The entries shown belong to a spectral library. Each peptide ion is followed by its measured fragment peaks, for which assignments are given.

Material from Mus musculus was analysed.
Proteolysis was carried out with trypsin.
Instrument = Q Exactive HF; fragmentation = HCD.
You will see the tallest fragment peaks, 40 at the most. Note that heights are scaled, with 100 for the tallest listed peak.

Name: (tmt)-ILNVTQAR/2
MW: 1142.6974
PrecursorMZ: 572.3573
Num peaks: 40
101.071 12 Imm-Q
110.072 11
112.087 7 Imm-R-NH3
116.071 6
120.081 6
136.076 11
158.092 16 y1-NH3
173.150 6
175.119 44 y1
186.153 5
188.160 9
228.134 9 internal LN
229.130 7 y2-NH3
230.113 7 internal TQ
230.170 100 tag ion
248.181 21
301.886 5
315.259 27 a1
343.254 30 b1
376.276 21
456.338 18 b2
472.795 7
475.262 6 y4
477.323 5
564.355 5
570.381 52 b3
574.330 5 y5
641.454 9 a4
669.450 23 b4
671.347 6 y6-NH3
688.374 13 y6
752.487 9 b5-H2O
770.497 13 b5
801.458 32 y7
898.555 6 b6
914.541 11
985.579 14
986.578 44
988.588 25
989.587 28
How sure: very strong

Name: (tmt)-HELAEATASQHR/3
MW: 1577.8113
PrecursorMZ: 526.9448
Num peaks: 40
102.055 31 Imm-E
110.072 30 Imm-H
145.097 9 internal AT-CO
155.082 7 internal AT-H2O
158.092 6 y1-NH3
173.092 10 internal AT
175.119 41 y1
183.077 6 internal AE-H2O
201.087 14 internal AE
207.967 14
230.170 27 tag ion
234.642 10
248.639 24 b2^2
252.146 7
282.178 6
291.184 24
295.151 10 y2-NH3
301.890 9
305.181 28 b3^2
312.177 10 y2
339.234 7 a1
340.700 13 b4^2
367.229 50 b1
405.221 8 b5^2
440.237 8 y3
468.277 9 a2
494.796 9
496.272 100 b2
510.242 7 y4-NH3
581.361 8 a3
598.305 34 y5
609.356 41 b3
680.393 28 b4
699.353 32 y6
770.390 22 y7
781.440 6 a5
809.435 22 b5
881.420 7 y8-H2O
899.433 13 y8
970.469 7 y9
How sure: very strong

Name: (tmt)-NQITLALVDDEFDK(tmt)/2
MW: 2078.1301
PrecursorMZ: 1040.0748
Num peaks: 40
100.097 4
110.072 4
120.081 6 Imm-F
175.119 7
175.156 12
188.160 10
229.167 4
230.170 100 tag ion
248.181 7
288.203 5
301.883 9
316.218 8 a1
344.213 38 b1
361.239 11
376.276 86 y1
444.277 23 a2
472.272 77 b2
491.303 12 y2
557.361 20 a3
585.356 36 b3
638.371 16 y3
642.377 8
668.393 10 b4-H2O
686.404 41 b4
749.403 6 y4-H2O
767.413 23 y4
771.492 8 a5
781.477 10 b5-H2O
799.487 32 b5
853.499 4 b6-NH3
870.524 43 b6
882.441 20 y5
983.608 17 b7
997.467 14 y6
1082.677 5 b8
1096.536 12 y7
1197.702 4 b9
1209.620 9 y8
1280.657 11 y9
1494.790 8 y11
How sure: very strong

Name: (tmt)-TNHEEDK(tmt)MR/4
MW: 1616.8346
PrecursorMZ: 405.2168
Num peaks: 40
102.055 8 Imm-E
104.053 3 Imm-M
110.072 100 Imm-H
112.087 3 Imm-R-NH3
116.071 4
158.092 6 y1-NH3
173.150 3
175.119 22 y1
208.746 3
230.170 37 tag ion
248.181 20
269.153 15
277.666 7
283.150 7 b3-NH3^2
287.191 3
291.663 4 b3^2
301.887 4
303.223 5 a1
320.202 3
330.270 3
331.218 12 b1
332.212 10 y3^2
346.739 3
348.244 4
359.710 3
362.747 4
376.275 4
381.200 3
389.725 3 y4^2
417.266 9 a2
427.250 3 b2-H2O
445.261 31 b2
446.245 3
454.247 11 y5^2
518.768 8 y6^2
554.325 3 a3
565.293 4 b3-NH3
582.321 3 b3
879.402 3
881.414 3
How sure: very strong